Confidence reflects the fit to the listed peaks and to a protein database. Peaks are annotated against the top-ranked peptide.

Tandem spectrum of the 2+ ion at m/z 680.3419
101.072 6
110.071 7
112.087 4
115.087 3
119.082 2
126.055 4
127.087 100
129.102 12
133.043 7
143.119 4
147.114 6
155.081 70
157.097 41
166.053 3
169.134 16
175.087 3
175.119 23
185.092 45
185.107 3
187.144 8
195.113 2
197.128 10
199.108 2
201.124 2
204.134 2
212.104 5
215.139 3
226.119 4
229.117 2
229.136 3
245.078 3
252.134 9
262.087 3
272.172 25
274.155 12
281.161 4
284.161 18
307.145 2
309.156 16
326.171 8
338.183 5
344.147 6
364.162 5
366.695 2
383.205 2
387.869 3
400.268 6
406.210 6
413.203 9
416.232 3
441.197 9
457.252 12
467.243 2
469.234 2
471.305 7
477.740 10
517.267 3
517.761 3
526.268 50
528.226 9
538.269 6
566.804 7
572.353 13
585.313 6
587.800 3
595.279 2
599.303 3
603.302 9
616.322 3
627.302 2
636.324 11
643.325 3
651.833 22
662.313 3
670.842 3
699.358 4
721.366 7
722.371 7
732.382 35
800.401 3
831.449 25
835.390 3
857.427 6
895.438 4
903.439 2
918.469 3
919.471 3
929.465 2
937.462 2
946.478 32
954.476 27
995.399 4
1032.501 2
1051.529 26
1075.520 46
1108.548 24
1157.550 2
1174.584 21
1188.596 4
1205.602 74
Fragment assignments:
m/z 175.119: y1 +R
m/z 457.252: y4 +PGQ
m/z 585.313: y6 +GA
m/z 699.358: y7 +N
m/z 800.401: y8 +T
m/z 857.427: y9 +G
m/z 954.476: y10 +P
m/z 477.740: y10++
m/z 1051.529: y11 +P
m/z 526.268: y11++
m/z 1108.548: y12 +G
m/z 1205.602: y13 +P
m/z 603.302: y13++
m/z 651.833: y14++ +P
m/z 155.081: b2 +GP
m/z 252.134: b3 +P
m/z 309.156: b4 +G
m/z 406.210: b5 +P
m/z 903.439: b11
m/z 517.267: y11-H2O++
m/z 643.325: b8-H2O
m/z 127.087: a2
m/z 281.161: a4
m/z 195.113: int. PP
m/z 226.119: int. GAP
m/z 101.072: Imm-Q
m/z 112.087: Imm-R-NH3
Candidate sequences:
#1 GPPGPPGTNGAPGQR (confidence 99%)
Elemental formula: C57H90N20O19
Monoisotopic mass: 1358.6691 Da
Error: +0.1 ppm
Share of listed intensity explained: 47%
Precursor neutral mass: 1358.669 Da
Order not fixed by the main ion series: G10-A11, P12-Q14

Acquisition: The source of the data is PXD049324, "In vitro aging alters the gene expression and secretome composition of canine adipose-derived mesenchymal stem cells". The biological source of the sample is Canis lupus familiaris. Sample details: strain: adipose-derived mesenchymal stem cells; material: secretome (conditioned culture medium); health: healthy donor; medium: serum-free DMEM low glucose, 48 h; extract: TCA/deoxycholate protein precipitation, trypsin digest. Proteins were subjected to digestion with trypsin. Spectrometer: Q Exactive Plus.